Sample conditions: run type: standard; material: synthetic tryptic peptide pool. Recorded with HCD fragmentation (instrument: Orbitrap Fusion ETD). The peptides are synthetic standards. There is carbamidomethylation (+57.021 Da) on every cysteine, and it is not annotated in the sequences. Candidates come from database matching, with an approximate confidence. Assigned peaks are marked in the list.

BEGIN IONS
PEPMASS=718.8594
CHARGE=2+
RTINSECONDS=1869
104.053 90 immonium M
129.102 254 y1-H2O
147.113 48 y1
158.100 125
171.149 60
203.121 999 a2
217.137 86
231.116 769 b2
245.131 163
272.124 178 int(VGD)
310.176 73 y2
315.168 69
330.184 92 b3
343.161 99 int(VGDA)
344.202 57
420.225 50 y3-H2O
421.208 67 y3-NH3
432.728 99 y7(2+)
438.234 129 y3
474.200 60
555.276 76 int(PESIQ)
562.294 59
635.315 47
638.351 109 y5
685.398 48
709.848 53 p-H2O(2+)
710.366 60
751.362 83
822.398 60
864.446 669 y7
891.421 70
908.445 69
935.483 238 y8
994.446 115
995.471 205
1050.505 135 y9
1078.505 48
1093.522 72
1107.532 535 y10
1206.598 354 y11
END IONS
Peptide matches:
1. MVVGDAPESIQYK [0.99]
Mods: none | Monoisotopic mass: 1435.7017 Da | Backbone bonds with an ion: 9 of 12 | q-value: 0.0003 | Neutral mass: 1435.704 Da | Peptide ends: one end was not made by the enzyme | Residues whose order the peaks leave open: M1-V2, P7-E8, S9-I10